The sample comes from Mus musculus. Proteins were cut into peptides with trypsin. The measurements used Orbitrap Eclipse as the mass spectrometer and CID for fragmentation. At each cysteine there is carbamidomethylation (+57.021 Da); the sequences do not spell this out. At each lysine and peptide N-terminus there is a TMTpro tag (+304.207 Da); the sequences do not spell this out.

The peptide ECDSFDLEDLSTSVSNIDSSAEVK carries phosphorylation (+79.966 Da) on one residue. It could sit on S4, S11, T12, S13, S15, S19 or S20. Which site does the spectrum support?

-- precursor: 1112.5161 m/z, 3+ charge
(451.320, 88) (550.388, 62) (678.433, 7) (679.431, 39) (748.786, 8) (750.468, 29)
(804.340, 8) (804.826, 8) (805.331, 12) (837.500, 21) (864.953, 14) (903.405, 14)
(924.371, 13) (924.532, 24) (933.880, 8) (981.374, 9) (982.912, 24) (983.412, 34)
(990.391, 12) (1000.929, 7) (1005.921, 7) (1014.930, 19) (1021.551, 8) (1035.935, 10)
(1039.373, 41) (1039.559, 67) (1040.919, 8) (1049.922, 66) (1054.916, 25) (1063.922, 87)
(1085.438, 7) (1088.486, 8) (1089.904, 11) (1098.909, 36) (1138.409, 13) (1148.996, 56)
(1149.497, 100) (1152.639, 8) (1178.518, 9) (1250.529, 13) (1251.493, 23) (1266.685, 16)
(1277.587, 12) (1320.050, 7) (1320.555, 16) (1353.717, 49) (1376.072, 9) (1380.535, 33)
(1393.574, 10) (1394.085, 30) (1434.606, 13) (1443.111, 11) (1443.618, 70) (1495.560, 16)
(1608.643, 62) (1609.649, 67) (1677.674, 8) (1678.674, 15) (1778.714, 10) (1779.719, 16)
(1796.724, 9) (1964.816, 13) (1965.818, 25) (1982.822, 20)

On the basis of b7 at 1251.493, b8 at 1380.535 and b10 at 1608.643, the site that fits is S4, not S11. Supporting ion data: b7 at 1251.493, b8 at 1380.535 and b10 at 1608.643. Fit: S4, not T12. The evidence from b7 at 1251.493, b8 at 1380.535 and b10 at 1608.643 fits S4 and not S13. The location is S4: ECDS[Phospho]FDLEDLSTSVSNIDSSAEVK.

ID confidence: firm
Fragment matches:
451.32	y1
1039.56	y7
1609.65	b10 13C
550.39	y2
1608.64	b10
1353.72	y10
679.43	y3
1380.54	b8
750.47	y4
1965.82	b14-H2O 13C
924.53	y6
1251.49	b7
837.50	y5
1982.82	b14
1779.72	b12-H2O 13C
1266.69	y9
1495.56	b9
1678.67	b11-H2O 13C
1964.82	b14-H2O
1138.41	b6
1778.71	b12-H2O
1796.72	b12
1677.67	b11-H2O
1152.64	y8
1021.55	y7-H2O